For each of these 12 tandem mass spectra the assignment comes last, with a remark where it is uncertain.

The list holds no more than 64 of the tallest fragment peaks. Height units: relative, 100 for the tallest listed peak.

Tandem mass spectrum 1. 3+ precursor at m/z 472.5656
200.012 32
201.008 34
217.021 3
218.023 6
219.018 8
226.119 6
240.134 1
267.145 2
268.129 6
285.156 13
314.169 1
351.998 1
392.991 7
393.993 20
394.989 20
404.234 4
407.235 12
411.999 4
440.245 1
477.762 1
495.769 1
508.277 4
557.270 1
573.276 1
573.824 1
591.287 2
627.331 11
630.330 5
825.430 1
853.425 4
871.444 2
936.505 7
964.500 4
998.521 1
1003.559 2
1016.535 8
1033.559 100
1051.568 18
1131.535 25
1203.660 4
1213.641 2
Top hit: NGLPGSR(+6.02)PGS(+79.97)PER(+6.02) (fairly high, 95%)
Modified residues: a heavy SILAC label on R7, phosphorylation on S10 and a heavy SILAC label on R13
Bond coverage: 2 of 12
Protein: Histone acetyltransferase KAT5 (KAT5, Q92993)
Species: Homo sapiens
Order not shown by the fragments: N1-L3, P4-S10, P11-R13
Peaks accounted for:
200.012 32 unknown
201.008 34 unknown
217.021 3 unknown
218.023 6 unknown
219.018 8 unknown
226.119 6 unknown
240.134 1 unknown
267.145 2 b3-H2O
268.129 6 b3-NH3
285.156 13 b3
314.169 1 unknown
351.998 1 unknown
392.991 7 unknown
393.993 20 unknown
394.989 20 unknown
404.234 4 internal PGSR(+6.02)
407.235 12 y3
411.999 4 unknown
440.245 1 y8-H3PO4^2
477.762 1 unknown
495.769 1 unknown
508.277 4 unknown
557.270 1 y10-H2O^2
573.276 1 unknown
573.824 1 y11-H3PO4^2
591.287 2 unknown
627.331 11 unknown
630.330 5 y6-H3PO4
825.430 1 b9-NH3
853.425 4 unknown
871.444 2 unknown
936.505 7 y9-H3PO4
964.500 4 unknown
998.521 1 unknown
1003.559 2 unknown
1016.535 8 unknown
1033.559 100 y10-H3PO4
1051.568 18 unknown
1131.535 25 y10
1203.660 4 y12-H3PO4
1213.641 2 unknown

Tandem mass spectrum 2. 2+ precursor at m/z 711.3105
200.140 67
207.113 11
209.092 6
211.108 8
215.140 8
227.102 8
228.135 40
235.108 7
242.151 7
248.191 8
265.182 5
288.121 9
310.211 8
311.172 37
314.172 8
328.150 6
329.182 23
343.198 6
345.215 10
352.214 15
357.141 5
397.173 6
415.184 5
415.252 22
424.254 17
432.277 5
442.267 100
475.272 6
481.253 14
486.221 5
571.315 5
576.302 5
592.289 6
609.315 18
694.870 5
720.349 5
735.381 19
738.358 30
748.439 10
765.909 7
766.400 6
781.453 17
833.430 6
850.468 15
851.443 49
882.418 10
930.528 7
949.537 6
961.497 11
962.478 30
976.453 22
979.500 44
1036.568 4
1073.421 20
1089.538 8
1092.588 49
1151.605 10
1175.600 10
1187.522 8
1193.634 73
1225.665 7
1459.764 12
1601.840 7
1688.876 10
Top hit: FSIGDS(+79.97)PDSSTPK(+4.03) (fairly high, 85%)
Modified residues: phosphorylation on S6 and a SILAC label on K13
Bond coverage: 3 of 12
Protein: G2 and S phase-expressed protein 1 (GTSE1, Q9NYZ3)
Species: Homo sapiens
Order not shown by the fragments: F1-S2, I3-S6, P7-T11, P12-K13
Peaks accounted for:
200.140 67 unknown
207.113 11 a2
209.092 6 unknown
211.108 8 unknown
215.140 8 unknown
227.102 8 unknown
228.135 40 unknown
235.108 7 b2
242.151 7 unknown
248.191 8 y2
265.182 5 unknown
288.121 9 unknown
310.211 8 unknown
311.172 37 unknown
314.172 8 unknown
328.150 6 unknown
329.182 23 unknown
343.198 6 unknown
345.215 10 unknown
352.214 15 unknown
357.141 5 unknown
397.173 6 unknown
415.184 5 unknown
415.252 22 unknown
424.254 17 unknown
432.277 5 unknown
442.267 100 unknown
475.272 6 unknown
481.253 14 unknown
486.221 5 unknown
571.315 5 unknown
576.302 5 unknown
592.289 6 unknown
609.315 18 unknown
694.870 5 unknown
720.349 5 unknown
735.381 19 y7
738.358 30 unknown
748.439 10 unknown
765.909 7 unknown
766.400 6 unknown
781.453 17 unknown
833.430 6 unknown
850.468 15 unknown
851.443 49 unknown
882.418 10 unknown
930.528 7 unknown
949.537 6 unknown
961.497 11 unknown
962.478 30 unknown
976.453 22 y10-H3PO4
979.500 44 unknown
1036.568 4 unknown
1073.421 20 unknown
1089.538 8 y11-H3PO4
1092.588 49 unknown
1151.605 10 unknown
1175.600 10 unknown
1187.522 8 y11
1193.634 73 unknown
1225.665 7 unknown
1459.764 12 unknown
1601.840 7 unknown
1688.876 10 unknown

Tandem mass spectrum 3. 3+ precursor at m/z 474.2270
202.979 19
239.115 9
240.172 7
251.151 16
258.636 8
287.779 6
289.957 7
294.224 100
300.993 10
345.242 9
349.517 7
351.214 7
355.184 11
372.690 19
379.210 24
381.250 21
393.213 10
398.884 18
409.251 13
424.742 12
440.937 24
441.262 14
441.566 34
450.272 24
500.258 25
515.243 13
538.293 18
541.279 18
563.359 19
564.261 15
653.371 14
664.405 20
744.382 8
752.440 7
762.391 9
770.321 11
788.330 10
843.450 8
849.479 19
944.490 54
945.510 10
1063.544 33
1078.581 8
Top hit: GALHTVS(+79.97)HEDIR(+6.02) (fairly high, 95%)
Modified residues: phosphorylation on S7 and a heavy SILAC label on R12
Bond coverage: 4 of 11
Protein: Liprin-alpha-1 (PPFIA1, Q13136)
Species: Homo sapiens
Order not shown by the fragments: G1-H4, T5-H8, I11-R12
Peaks accounted for:
202.979 19 unknown
239.115 9 internal HT
240.172 7 unknown
251.151 16 internal LH
258.636 8 unknown
287.779 6 unknown
289.957 7 unknown
294.224 100 y2
300.993 10 unknown
345.242 9 unknown
349.517 7 unknown
351.214 7 a4
355.184 11 unknown
372.690 19 y6-H3PO4^2
379.210 24 b4
381.250 21 unknown
393.213 10 b8-H3PO4^2
398.884 18 unknown
409.251 13 y3
424.742 12 unknown
440.937 24 unknown
441.262 14 unknown
441.566 34 precursor-H3PO4^3
450.272 24 unknown
500.258 25 unknown
515.243 13 b10-H3PO4^2
538.293 18 y4
541.279 18 y9-H3PO4^2
563.359 19 unknown
564.261 15 unknown
653.371 14 unknown
664.405 20 unknown
744.382 8 y6-H3PO4
752.440 7 unknown
762.391 9 unknown
770.321 11 unknown
788.330 10 unknown
843.450 8 y7-H3PO4
849.479 19 unknown
944.490 54 y8-H3PO4
945.510 10 unknown
1063.544 33 unknown
1078.581 8 unknown

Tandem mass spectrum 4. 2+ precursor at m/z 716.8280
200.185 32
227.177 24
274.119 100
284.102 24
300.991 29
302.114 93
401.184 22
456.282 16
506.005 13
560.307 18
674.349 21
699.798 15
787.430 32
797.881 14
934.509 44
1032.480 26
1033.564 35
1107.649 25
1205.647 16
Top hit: DWVFINYT(+79.97)YK(+4.03) (low, 55%)
Peaks accounted for:
200.185 32 unknown
227.177 24 unknown
274.119 100 a2
284.102 24 b2-H2O
300.991 29 unknown
302.114 93 b2
401.184 22 b3
456.282 16 unknown
506.005 13 unknown
560.307 18 y4-H3PO4
674.349 21 y5-H3PO4
699.798 15 unknown
787.430 32 y6-H3PO4
797.881 14 unknown
934.509 44 y7-H3PO4
1032.480 26 y7
1033.564 35 y8-H3PO4
1107.649 25 unknown
1205.647 16 unknown

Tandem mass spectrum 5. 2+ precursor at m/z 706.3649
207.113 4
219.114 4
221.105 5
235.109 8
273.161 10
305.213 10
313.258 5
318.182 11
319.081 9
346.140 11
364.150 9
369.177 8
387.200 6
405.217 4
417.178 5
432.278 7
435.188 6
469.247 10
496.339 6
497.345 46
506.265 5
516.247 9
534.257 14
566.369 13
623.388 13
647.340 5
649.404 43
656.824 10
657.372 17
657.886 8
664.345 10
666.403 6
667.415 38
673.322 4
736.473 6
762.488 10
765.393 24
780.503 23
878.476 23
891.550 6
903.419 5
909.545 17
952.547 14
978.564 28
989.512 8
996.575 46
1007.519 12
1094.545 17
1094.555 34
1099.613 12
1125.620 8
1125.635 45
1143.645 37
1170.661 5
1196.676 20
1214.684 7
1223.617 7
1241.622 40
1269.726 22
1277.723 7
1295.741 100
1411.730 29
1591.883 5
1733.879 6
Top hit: VAFSEITS(+79.97)PSK(+4.03)R(+6.02) (high, 99%)
Modified residues: phosphorylation on S8, a SILAC label on K11 and a heavy SILAC label on R12
Bond coverage: 8 of 11
Protein: Origin recognition complex subunit 1 (ORC1, Q13415)
Species: Homo sapiens
Order not shown by the fragments: V1-A2, P9-S10, K11-R12
Peaks accounted for:
207.113 4 internal FS-CO
219.114 4 internal AF
221.105 5 unknown
235.109 8 internal FS
273.161 10 unknown
305.213 10 unknown
313.258 5 y2
318.182 11 b3
319.081 9 unknown
346.140 11 internal FSE-H2O
364.150 9 internal FSE
369.177 8 unknown
387.200 6 b4-H2O
405.217 4 b4
417.178 5 unknown
432.278 7 unknown
435.188 6 internal AFSE
469.247 10 unknown
496.339 6 unknown
497.345 46 y4
506.265 5 a5
516.247 9 b5-H2O
534.257 14 b5
566.369 13 y5-H3PO4
623.388 13 unknown
647.340 5 b6
649.404 43 unknown
656.824 10 unknown
657.372 17 precursor-H3PO4^2
657.886 8 unknown
664.345 10 y5
666.403 6 unknown
667.415 38 y6-H3PO4
673.322 4 unknown
736.473 6 unknown
762.488 10 unknown
765.393 24 y6
780.503 23 y7-H3PO4
878.476 23 y7
891.550 6 unknown
903.419 5 unknown
909.545 17 y8-H3PO4
952.547 14 unknown
978.564 28 unknown
989.512 8 y8-H2O
996.575 46 y9-H3PO4
1007.519 12 y8
1094.545 17 y9
1094.555 34 unknown
1099.613 12 unknown
1125.620 8 unknown
1125.635 45 unknown
1143.645 37 y10-H3PO4
1170.661 5 unknown
1196.676 20 unknown
1214.684 7 y11-H3PO4
1223.617 7 y10-H2O
1241.622 40 y10
1269.726 22 unknown
1277.723 7 unknown
1295.741 100 unknown
1411.730 29 precursor
1591.883 5 unknown
1733.879 6 unknown

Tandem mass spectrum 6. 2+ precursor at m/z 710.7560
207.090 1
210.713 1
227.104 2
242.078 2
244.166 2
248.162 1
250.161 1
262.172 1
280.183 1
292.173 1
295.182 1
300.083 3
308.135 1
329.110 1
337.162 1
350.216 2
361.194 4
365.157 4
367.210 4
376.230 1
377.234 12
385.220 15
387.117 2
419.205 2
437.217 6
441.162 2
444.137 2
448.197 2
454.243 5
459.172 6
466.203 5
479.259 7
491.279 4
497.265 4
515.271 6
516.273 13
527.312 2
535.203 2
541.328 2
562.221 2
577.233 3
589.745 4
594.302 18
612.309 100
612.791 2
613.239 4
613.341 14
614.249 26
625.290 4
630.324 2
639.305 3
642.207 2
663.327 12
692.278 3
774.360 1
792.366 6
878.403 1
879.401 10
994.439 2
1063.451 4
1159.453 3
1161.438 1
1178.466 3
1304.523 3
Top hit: GSDS(+79.97)DSEGDNPEK(+4.03) (fairly high, 95%)
Modified residues: phosphorylation on S4 and a SILAC label on K13
Bond coverage: 8 of 12
Protein: Vacuolar protein sorting-associated protein 4A (VPS4A, Q9UN37)
Species: Homo sapiens
Order not shown by the fragments: G1-D3, G8-D9, E12-K13
Peaks accounted for:
207.090 1 unknown
210.713 1 unknown
227.104 2 unknown
242.078 2 b3-H2O
244.166 2 unknown
248.162 1 unknown
250.161 1 unknown
262.172 1 y2-H2O
280.183 1 y2
292.173 1 unknown
295.182 1 unknown
300.083 3 unknown
308.135 1 unknown
329.110 1 b4-H3PO4
337.162 1 unknown
350.216 2 unknown
361.194 4 unknown
365.157 4 unknown
367.210 4 unknown
376.230 1 unknown
377.234 12 y3
385.220 15 unknown
387.117 2 unknown
419.205 2 unknown
437.217 6 unknown
441.162 2 unknown
444.137 2 b5-H3PO4
448.197 2 unknown
454.243 5 unknown
459.172 6 unknown
466.203 5 unknown
479.259 7 unknown
491.279 4 y4
497.265 4 unknown
515.271 6 unknown
516.273 13 unknown
527.312 2 unknown
535.203 2 unknown
541.328 2 unknown
562.221 2 unknown
577.233 3 unknown
589.745 4 y11-H3PO4^2
594.302 18 unknown
612.309 100 unknown
612.791 2 unknown
613.239 4 unknown
613.341 14 unknown
614.249 26 unknown
625.290 4 unknown
630.324 2 unknown
639.305 3 unknown
642.207 2 unknown
663.327 12 y6
692.278 3 unknown
774.360 1 y7-H2O
792.366 6 y7
878.403 1 unknown
879.401 10 y8
994.439 2 y9
1063.451 4 y10-H3PO4
1159.453 3 unknown
1161.438 1 y10
1178.466 3 y11-H3PO4
1304.523 3 unknown

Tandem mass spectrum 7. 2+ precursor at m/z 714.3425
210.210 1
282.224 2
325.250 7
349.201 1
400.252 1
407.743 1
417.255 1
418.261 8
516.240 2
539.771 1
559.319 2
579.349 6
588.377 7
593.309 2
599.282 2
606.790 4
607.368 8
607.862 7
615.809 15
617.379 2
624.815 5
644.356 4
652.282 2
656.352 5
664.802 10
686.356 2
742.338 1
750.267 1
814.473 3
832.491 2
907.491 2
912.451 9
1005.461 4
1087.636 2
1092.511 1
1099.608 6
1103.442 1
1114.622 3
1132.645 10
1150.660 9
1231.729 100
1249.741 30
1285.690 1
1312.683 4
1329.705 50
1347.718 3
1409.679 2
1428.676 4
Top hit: R(+6.02)R(+6.02)PPS(+79.97)PEPS(+79.97)TK(+4.03) (medium, 70%); R(+6.02)R(+6.02)PPS(+79.97)PEPST(+79.97)K(+4.03) (very low, 20%)
Protein: Spectrin beta chain, non-erythrocytic 1 (SPTBN1, Q01082)
Species: Homo sapiens
Peaks accounted for (first sequence):
210.210 1 unknown
282.224 2 unknown
325.250 7 b2
349.201 1 unknown
400.252 1 unknown
407.743 1 b7-H3PO4^2
417.255 1 unknown
418.261 8 y4-H3PO4
516.240 2 y4
539.771 1 b9-H3PO4^2
559.319 2 unknown
579.349 6 unknown
588.377 7 b5-H3PO4
593.309 2 unknown
599.282 2 unknown
606.790 4 unknown
607.368 8 unknown
607.862 7 unknown
615.809 15 unknown
617.379 2 unknown
624.815 5 unknown
644.356 4 y6-H3PO4
652.282 2 unknown
656.352 5 unknown
664.802 10 unknown
686.356 2 b5
742.338 1 y6
750.267 1 unknown
814.473 3 b7-H3PO4
832.491 2 unknown
907.491 2 unknown
912.451 9 b7
1005.461 4 y9-H3PO4
1087.636 2 unknown
1092.511 1 unknown
1099.608 6 unknown
1103.442 1 y9
1114.622 3 unknown
1132.645 10 unknown
1150.660 9 unknown
1231.729 100 unknown
1249.741 30 unknown
1285.690 1 unknown
1312.683 4 unknown
1329.705 50 unknown
1347.718 3 unknown
1409.679 2 unknown
1428.676 4 unknown

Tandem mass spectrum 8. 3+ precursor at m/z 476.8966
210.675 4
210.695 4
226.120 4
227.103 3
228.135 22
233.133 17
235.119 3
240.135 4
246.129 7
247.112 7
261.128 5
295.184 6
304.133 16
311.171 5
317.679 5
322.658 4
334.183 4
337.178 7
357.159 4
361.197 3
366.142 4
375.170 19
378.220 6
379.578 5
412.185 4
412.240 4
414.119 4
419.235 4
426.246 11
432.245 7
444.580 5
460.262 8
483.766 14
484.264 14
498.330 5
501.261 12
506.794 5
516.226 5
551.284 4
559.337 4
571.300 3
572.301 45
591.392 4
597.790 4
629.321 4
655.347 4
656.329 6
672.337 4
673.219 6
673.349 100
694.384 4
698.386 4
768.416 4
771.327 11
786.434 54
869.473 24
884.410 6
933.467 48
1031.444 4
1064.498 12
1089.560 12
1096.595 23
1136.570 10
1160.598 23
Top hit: AVAGVM(+15.99)ITAS(+79.97)HNR(+6.02) (high, 99%)
Modified residues: oxidation on M6, phosphorylation on S10 and a heavy SILAC label on R13
Bond coverage: 5 of 12
Protein: Glucose 1,6-bisphosphate synthase (PGM2L1, Q6PCE3)
Species: Homo sapiens
Order not shown by the fragments: A1-V5, T8-S10, N12-R13
Peaks accounted for:
210.675 4 unknown
210.695 4 unknown
226.120 4 unknown
227.103 3 unknown
228.135 22 internal VAG
233.133 17 internal M(+15.99)I-CO
235.119 3 unknown
240.135 4 unknown
246.129 7 unknown
247.112 7 internal VM(+15.99)
261.128 5 internal M(+15.99)I
295.184 6 y2
304.133 16 internal GVM(+15.99)
311.171 5 unknown
317.679 5 unknown
322.658 4 unknown
334.183 4 unknown
337.178 7 y6-H3PO4^2
357.159 4 unknown
361.197 3 unknown
366.142 4 unknown
375.170 19 internal AGVM(+15.99)
378.220 6 unknown
379.578 5 unknown
412.185 4 unknown
412.240 4 unknown
414.119 4 unknown
419.235 4 unknown
426.246 11 unknown
432.245 7 y3
444.580 5 unknown
460.262 8 unknown
483.766 14 unknown
484.264 14 unknown
498.330 5 unknown
501.261 12 y4-H3PO4
506.794 5 unknown
516.226 5 y8^2
551.284 4 unknown
559.337 4 unknown
571.300 3 unknown
572.301 45 y5-H3PO4
591.392 4 unknown
597.790 4 unknown
629.321 4 unknown
655.347 4 unknown
656.329 6 unknown
672.337 4 unknown
673.219 6 unknown
673.349 100 y6-H3PO4
694.384 4 unknown
698.386 4 unknown
768.416 4 unknown
771.327 11 y6
786.434 54 y7-H3PO4
869.473 24 unknown
884.410 6 y7
933.467 48 y8-H3PO4
1031.444 4 y8
1064.498 12 unknown
1089.560 12 y10-H3PO4
1096.595 23 unknown
1136.570 10 unknown
1160.598 23 y11-H3PO4

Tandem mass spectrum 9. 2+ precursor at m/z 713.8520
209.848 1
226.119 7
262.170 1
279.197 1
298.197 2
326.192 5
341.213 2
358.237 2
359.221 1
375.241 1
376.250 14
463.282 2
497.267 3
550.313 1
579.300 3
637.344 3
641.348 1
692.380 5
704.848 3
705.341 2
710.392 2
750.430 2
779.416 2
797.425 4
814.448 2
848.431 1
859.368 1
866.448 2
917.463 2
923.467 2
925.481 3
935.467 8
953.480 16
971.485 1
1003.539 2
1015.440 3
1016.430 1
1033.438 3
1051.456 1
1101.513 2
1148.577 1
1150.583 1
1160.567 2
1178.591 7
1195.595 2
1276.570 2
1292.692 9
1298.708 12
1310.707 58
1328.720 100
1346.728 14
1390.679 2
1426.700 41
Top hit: R(+6.02)YPSS(+79.97)ISSSPQK(+4.03) (medium, 70%); R(+6.02)YPS(+79.97)SISSSPQK(+4.03) (very low, 25%)
Protein: Ubiquitin-associated protein 2-like (UBAP2L, Q14157)
Species: Homo sapiens
Peaks accounted for (first sequence):
209.848 1 unknown
226.119 7 unknown
262.170 1 y2-NH3
279.197 1 y2
298.197 2 a2
326.192 5 b2
341.213 2 unknown
358.237 2 y3-H2O
359.221 1 y3-NH3
375.241 1 unknown
376.250 14 y3
463.282 2 y4
497.267 3 unknown
550.313 1 y5
579.300 3 b5-H3PO4
637.344 3 y6
641.348 1 unknown
692.380 5 b6-H3PO4
704.848 3 precursor-H2O^2
705.341 2 precursor-NH3^2
710.392 2 unknown
750.430 2 y7
779.416 2 b7-H3PO4
797.425 4 unknown
814.448 2 unknown
848.431 1 unknown
859.368 1 unknown
866.448 2 b8-H3PO4
917.463 2 unknown
923.467 2 unknown
925.481 3 unknown
935.467 8 unknown
953.480 16 b9-H3PO4
971.485 1 unknown
1003.539 2 y10-H3PO4
1015.440 3 unknown
1016.430 1 unknown
1033.438 3 b9-H2O
1051.456 1 b9
1101.513 2 y10
1148.577 1 unknown
1150.583 1 unknown
1160.567 2 unknown
1178.591 7 b11-H3PO4
1195.595 2 unknown
1276.570 2 b11
1292.692 9 unknown
1298.708 12 unknown
1310.707 58 unknown
1328.720 100 unknown
1346.728 14 unknown
1390.679 2 unknown
1426.700 41 precursor

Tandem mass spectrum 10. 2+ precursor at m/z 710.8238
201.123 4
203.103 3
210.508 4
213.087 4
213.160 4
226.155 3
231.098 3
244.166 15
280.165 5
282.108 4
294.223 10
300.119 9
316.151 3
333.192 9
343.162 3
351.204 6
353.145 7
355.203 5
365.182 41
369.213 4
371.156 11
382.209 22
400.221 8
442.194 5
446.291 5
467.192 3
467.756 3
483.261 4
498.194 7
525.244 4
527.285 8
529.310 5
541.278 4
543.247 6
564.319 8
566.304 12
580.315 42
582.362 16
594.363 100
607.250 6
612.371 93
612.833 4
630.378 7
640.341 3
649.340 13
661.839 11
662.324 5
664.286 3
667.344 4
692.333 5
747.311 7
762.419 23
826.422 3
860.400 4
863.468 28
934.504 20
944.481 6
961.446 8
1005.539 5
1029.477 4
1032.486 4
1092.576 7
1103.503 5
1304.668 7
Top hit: ETSAATLS(+79.97)PGASSR(+6.02) (high, 99%)
Modified residues: phosphorylation on S8 and a heavy SILAC label on R14
Bond coverage: 8 of 13
Protein: Testis-expressed protein 264 (TEX264, Q9Y6I9)
Species: Homo sapiens
Order not shown by the fragments: E1-T2, S3-A4, G10-A11, S12-R14
Peaks accounted for:
201.123 4 unknown
203.103 3 a2
210.508 4 unknown
213.087 4 b2-H2O
213.160 4 unknown
226.155 3 unknown
231.098 3 b2
244.166 15 unknown
280.165 5 unknown
282.108 4 unknown
294.223 10 unknown
300.119 9 b3-H2O
316.151 3 unknown
333.192 9 unknown
343.162 3 unknown
351.204 6 unknown
353.145 7 unknown
355.203 5 y3
365.182 41 unknown
369.213 4 unknown
371.156 11 b4-H2O
382.209 22 unknown
400.221 8 unknown
442.194 5 b5-H2O
446.291 5 unknown
467.192 3 unknown
467.756 3 y10-H3PO4^2
483.261 4 y5
498.194 7 unknown
525.244 4 unknown
527.285 8 unknown
529.310 5 unknown
541.278 4 unknown
543.247 6 b6-H2O
564.319 8 unknown
566.304 12 unknown
580.315 42 y6
582.362 16 unknown
594.363 100 unknown
607.250 6 unknown
612.371 93 unknown
612.833 4 unknown
630.378 7 unknown
640.341 3 unknown
649.340 13 y7-H3PO4
661.839 11 precursor-H3PO4^2
662.324 5 unknown
664.286 3 unknown
667.344 4 unknown
692.333 5 unknown
747.311 7 y7
762.419 23 y8-H3PO4
826.422 3 unknown
860.400 4 y8
863.468 28 y9-H3PO4
934.504 20 y10-H3PO4
944.481 6 unknown
961.446 8 y9
1005.539 5 y11-H3PO4
1029.477 4 unknown
1032.486 4 y10
1092.576 7 y12-H3PO4
1103.503 5 unknown
1304.668 7 unknown

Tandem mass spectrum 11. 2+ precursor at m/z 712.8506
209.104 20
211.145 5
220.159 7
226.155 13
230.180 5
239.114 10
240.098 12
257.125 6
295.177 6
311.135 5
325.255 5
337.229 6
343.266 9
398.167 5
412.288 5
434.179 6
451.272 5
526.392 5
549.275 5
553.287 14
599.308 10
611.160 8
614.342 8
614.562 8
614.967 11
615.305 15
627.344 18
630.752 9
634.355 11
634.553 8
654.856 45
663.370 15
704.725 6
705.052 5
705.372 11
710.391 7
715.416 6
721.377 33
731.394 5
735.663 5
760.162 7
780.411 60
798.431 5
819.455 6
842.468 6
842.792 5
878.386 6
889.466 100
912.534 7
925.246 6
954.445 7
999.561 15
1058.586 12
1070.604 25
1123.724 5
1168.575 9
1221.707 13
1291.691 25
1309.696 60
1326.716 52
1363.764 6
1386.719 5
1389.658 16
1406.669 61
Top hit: QQASK(+4.03)S(+79.97)PYNGVR(+6.02) (fairly high, 95%)
Modified residues: a SILAC label on K5, phosphorylation on S6 and a heavy SILAC label on R12
Bond coverage: 5 of 11
Protein: Cyclin-L1 (CCNL1, Q9UK58)
Species: Homo sapiens
Order not shown by the fragments: S4-K5, S6-Y8, G10-R12
Peaks accounted for:
209.104 20 unknown
211.145 5 unknown
220.159 7 unknown
226.155 13 unknown
230.180 5 unknown
239.114 10 b2-H2O
240.098 12 b2-NH3
257.125 6 b2
295.177 6 unknown
311.135 5 b3-NH3
325.255 5 unknown
337.229 6 y3
343.266 9 unknown
398.167 5 b4-NH3
412.288 5 unknown
434.179 6 unknown
451.272 5 y4
526.392 5 unknown
549.275 5 y9^2
553.287 14 unknown
599.308 10 unknown
611.160 8 unknown
614.342 8 unknown
614.562 8 unknown
614.967 11 unknown
615.305 15 unknown
627.344 18 unknown
630.752 9 unknown
634.355 11 unknown
634.553 8 unknown
654.856 45 unknown
663.370 15 unknown
704.725 6 unknown
705.052 5 unknown
705.372 11 unknown
710.391 7 unknown
715.416 6 unknown
721.377 33 unknown
731.394 5 unknown
735.663 5 unknown
760.162 7 unknown
780.411 60 y7-H3PO4
798.431 5 unknown
819.455 6 unknown
842.468 6 unknown
842.792 5 unknown
878.386 6 y7
889.466 100 unknown
912.534 7 y8-H3PO4
925.246 6 unknown
954.445 7 unknown
999.561 15 y9-H3PO4
1058.586 12 unknown
1070.604 25 y10-H3PO4
1123.724 5 unknown
1168.575 9 y10
1221.707 13 unknown
1291.691 25 unknown
1309.696 60 unknown
1326.716 52 unknown
1363.764 6 unknown
1386.719 5 unknown
1389.658 16 unknown
1406.669 61 unknown

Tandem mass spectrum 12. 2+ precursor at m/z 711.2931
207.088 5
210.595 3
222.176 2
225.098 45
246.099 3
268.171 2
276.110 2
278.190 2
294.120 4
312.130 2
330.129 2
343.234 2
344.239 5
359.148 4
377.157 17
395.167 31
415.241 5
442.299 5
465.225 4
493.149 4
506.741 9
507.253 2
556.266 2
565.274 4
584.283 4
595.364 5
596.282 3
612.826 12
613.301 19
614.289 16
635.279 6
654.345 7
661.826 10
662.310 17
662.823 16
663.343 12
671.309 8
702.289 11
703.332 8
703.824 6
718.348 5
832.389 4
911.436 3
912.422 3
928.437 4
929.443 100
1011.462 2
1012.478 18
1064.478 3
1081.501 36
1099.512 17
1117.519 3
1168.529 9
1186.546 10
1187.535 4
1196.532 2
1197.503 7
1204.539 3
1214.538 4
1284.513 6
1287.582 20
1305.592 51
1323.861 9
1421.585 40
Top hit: HSST(+79.97)PNSSEFSR(+6.02) (high, 99%)
Modified residues: phosphorylation on T4 and a heavy SILAC label on R12
Bond coverage: 8 of 11
Protein: Protein SREK1IP1 (SREK1IP1, Q8N9Q2)
Species: Homo sapiens
Order not shown by the fragments: S7-E9, S11-R12
Peaks accounted for:
207.088 5 b2-H2O
210.595 3 unknown
222.176 2 unknown
225.098 45 b2
246.099 3 unknown
268.171 2 y2
276.110 2 unknown
278.190 2 unknown
294.120 4 b3-H2O
312.130 2 b3
330.129 2 unknown
343.234 2 unknown
344.239 5 unknown
359.148 4 unknown
377.157 17 unknown
395.167 31 b4-H3PO4
415.241 5 y3
442.299 5 unknown
465.225 4 y8^2
493.149 4 b4
506.741 9 y9-H3PO4^2
507.253 2 unknown
556.266 2 unknown
565.274 4 unknown
584.283 4 unknown
595.364 5 unknown
596.282 3 unknown
612.826 12 unknown
613.301 19 y5-H2O
614.289 16 y5-NH3
635.279 6 unknown
654.345 7 unknown
661.826 10 unknown
662.310 17 precursor-H3PO4^2
662.823 16 precursor-H3PO4^2 M+1
663.343 12 unknown
671.309 8 unknown
702.289 11 precursor-H2O^2
703.332 8 unknown
703.824 6 unknown
718.348 5 y6
832.389 4 y7
911.436 3 y8-H2O
912.422 3 y8-NH3
928.437 4 unknown
929.443 100 y8
1011.462 2 unknown
1012.478 18 y9-H3PO4
1064.478 3 unknown
1081.501 36 unknown
1099.512 17 y10-H3PO4
1117.519 3 unknown
1168.529 9 unknown
1186.546 10 y11-H3PO4
1187.535 4 y11-H3PO4 M+1
1196.532 2 unknown
1197.503 7 unknown
1204.539 3 unknown
1214.538 4 unknown
1284.513 6 y11
1287.582 20 unknown
1305.592 51 unknown
1323.861 9 unknown
1421.585 40 precursor

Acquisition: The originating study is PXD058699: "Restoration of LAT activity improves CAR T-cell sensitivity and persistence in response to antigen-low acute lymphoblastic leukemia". Organism: Homo sapiens. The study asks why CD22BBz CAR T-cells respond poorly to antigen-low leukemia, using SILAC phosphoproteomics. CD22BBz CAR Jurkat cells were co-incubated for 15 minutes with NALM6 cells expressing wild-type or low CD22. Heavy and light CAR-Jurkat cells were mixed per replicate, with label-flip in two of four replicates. Proteins were subjected to digestion with trypsin. Instrument for these spectra: Q Exactive HF-X. Multiply charged fragments may be listed at their singly charged m/z, since the data were charge-deconvoluted.